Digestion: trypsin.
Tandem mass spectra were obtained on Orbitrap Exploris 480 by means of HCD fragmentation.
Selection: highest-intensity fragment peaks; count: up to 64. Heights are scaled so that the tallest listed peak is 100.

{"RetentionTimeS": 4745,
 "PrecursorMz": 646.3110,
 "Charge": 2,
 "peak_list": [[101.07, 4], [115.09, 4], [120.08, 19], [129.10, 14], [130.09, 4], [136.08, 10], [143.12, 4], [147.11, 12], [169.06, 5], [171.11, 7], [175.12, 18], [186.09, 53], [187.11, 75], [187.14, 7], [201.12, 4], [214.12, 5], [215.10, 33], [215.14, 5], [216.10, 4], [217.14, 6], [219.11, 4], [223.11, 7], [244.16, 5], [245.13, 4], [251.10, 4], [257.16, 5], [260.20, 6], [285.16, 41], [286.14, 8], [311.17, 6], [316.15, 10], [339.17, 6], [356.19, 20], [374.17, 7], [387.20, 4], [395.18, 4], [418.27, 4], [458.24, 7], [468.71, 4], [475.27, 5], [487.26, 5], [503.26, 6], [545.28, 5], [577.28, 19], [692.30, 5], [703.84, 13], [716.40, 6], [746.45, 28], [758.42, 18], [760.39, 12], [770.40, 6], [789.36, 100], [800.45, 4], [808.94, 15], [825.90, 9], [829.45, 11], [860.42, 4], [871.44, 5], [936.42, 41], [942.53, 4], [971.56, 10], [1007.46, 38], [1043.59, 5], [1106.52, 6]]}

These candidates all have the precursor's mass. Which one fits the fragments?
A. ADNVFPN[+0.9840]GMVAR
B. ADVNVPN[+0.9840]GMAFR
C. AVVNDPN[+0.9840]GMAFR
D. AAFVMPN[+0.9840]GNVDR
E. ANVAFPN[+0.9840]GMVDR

E
Matches (b and y ions) = 1 for A, 2 for B, 2 for C, 3 for D and 13 for E.

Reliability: 99%
Interpreted peaks:
120.08  imm(F)
143.12  int. VA-CO
169.06  b2-NH3
171.11  int. VA
175.12  y1
186.09  b2
187.11  int. VD-CO
214.12  int. NV
215.10  int. VD
219.11  int. AF
245.13  int. FP
257.16  a3
285.16  b3
339.17  b4-NH3
356.19  b4
395.18  y7(2+)
468.71  y8(2+)
475.27  a5
503.26  b5
577.28  y5
692.30  y6
789.36  y7
936.42  y8
1007.46  y9
1106.52  y10